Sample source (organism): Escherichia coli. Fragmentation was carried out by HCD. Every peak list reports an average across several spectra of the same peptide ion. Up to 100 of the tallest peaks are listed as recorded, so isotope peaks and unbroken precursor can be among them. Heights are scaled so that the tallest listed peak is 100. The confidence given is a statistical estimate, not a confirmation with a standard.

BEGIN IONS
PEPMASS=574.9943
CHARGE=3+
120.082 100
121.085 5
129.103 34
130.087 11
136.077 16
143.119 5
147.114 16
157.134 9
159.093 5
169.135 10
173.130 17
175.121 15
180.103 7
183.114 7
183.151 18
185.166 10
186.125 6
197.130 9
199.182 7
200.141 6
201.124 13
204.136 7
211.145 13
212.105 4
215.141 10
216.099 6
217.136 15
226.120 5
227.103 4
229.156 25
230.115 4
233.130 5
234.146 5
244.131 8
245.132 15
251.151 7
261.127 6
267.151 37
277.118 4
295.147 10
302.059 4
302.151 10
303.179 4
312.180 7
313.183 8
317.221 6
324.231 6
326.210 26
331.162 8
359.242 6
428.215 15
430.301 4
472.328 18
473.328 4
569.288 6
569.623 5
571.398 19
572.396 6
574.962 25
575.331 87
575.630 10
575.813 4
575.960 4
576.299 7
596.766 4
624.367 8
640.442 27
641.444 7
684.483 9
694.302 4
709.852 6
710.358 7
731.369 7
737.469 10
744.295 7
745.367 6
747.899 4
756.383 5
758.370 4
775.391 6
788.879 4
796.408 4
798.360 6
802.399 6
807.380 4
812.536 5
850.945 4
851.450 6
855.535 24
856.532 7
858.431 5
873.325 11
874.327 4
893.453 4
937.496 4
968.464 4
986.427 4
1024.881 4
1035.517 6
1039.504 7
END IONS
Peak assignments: 571.398 y5; 472.328 y4; 173.130 a2; 175.121 y1; 201.124 b2; 684.483 y6; 183.114 b2-H2O; 1039.504 b12; 798.360 b9; 359.242 y3; 572.396 y5 isotope; 812.536 y8; 473.328 y4 isotope; 968.464 b11; 893.453 b10-H2O
Interpretation: SIAGHSMGGLGALVLALR 90%
Mods: none
Molecular formula: C75H131N23O21S
Monoisotopic mass: 1721.9611 Da
Explained intensity: 13%
Backbone bonds with an ion: 9 of 17
Order taken from the database: S1-I2, A3-G9, A16-L17